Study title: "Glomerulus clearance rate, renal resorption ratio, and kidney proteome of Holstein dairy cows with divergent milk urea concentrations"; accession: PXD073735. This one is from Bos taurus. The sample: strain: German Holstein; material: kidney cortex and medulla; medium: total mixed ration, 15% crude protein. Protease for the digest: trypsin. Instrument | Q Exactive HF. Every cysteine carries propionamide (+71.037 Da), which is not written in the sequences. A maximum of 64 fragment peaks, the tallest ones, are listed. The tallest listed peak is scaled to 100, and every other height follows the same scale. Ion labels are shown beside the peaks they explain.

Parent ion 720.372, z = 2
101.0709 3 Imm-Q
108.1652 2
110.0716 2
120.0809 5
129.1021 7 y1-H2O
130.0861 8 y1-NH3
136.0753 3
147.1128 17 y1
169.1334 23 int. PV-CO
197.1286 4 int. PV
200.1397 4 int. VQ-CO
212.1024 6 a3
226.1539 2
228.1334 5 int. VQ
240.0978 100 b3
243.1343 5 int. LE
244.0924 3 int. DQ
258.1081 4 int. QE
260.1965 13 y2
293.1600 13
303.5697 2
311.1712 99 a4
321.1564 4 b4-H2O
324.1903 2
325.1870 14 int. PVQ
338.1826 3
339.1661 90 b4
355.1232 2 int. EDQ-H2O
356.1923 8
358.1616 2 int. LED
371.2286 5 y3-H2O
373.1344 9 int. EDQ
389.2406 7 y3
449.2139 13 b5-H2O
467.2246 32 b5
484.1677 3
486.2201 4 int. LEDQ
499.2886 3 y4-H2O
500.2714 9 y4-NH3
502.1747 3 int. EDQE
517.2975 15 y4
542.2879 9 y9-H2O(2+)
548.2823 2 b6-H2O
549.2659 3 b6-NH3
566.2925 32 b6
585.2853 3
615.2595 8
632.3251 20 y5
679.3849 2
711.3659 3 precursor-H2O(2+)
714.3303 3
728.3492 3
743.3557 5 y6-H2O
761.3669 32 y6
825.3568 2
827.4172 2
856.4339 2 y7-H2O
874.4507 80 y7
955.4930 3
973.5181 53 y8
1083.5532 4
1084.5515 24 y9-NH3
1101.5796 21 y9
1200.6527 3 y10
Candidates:
  (fo)-GGPVQVLEDQELK (0.85)
Modified residues: formylation on the N-terminus; Formula: C62H102N16O23; Calculated monoisotopic mass: 1438.7304 Da; Share of listed intensity explained: 91%; Backbone bonds with an ion: 10 of 12; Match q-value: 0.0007; Neutral mass: 1438.729 Da; Order not fixed by the main ion series: G1-P3